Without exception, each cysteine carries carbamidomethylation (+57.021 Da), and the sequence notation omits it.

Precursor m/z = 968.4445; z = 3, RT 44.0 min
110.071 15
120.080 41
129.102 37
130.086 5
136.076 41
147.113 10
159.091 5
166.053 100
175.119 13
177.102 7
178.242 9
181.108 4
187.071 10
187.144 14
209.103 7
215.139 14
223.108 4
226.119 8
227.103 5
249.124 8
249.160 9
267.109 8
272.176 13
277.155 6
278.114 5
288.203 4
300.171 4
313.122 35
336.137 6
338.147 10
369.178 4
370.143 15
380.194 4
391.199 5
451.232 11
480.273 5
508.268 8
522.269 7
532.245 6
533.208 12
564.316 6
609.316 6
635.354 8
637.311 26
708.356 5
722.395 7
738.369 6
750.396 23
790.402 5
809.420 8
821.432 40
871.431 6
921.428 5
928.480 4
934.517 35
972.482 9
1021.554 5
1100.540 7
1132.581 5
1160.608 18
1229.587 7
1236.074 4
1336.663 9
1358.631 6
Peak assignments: 166.053 is y_1 +M(ox) | 313.122 is y_2 +F | 370.143 is y_3 +G | 533.208 is y_4 +Y | 300.171 is b_2 +WI | 508.268 is b_4 +AH | 637.311 is b_5 +E | 750.396 is b_6 +I | 821.432 is b_7 +A | 934.517 is b_8 +I | 1021.554 is b_9 +S | 1336.663 is b_12 +EGE | 871.431 is b_15++ +KNY | 249.124 is y_2-CH4SO | 1132.581 is b_10-H2O | 272.176 is a_2 | 480.273 is a_4 | 609.316 is a_5 | 722.395 is a_6 | 181.108 is internal AH-CO | 187.071 is internal EG | 209.103 is internal AH | 249.160 is internal YI-CO | 267.109 is internal HE | 277.155 is internal YI | 278.114 is internal NY | 338.147 is internal AHE | 380.194 is internal HEI | 391.199 is internal NYI | 451.232 is internal IAHE | 110.071 is Imm-H | 120.080 is Imm-F | 136.076 is Imm-Y | 159.091 is Imm-W
Likeliest peptide: WIAHEIAISEGEKNYIGGGEESYGFM(ox)
ID confidence: 99%
Chemical formula: C130H187N31O43S
Termini: one end was not made by the enzyme

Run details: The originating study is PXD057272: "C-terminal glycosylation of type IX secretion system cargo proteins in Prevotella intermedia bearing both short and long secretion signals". The biological source of the sample is Prevotella intermedia ATCC 25611 = DSM 20706. Recorded for this sample: strain: ATCC 25611; medium: brain-heart infusion and tryptic soy broth with hemin, vitamin K and cysteine; time: 24 h growth. The digest was prepared with trypsin. Measured on Orbitrap Fusion Lumos.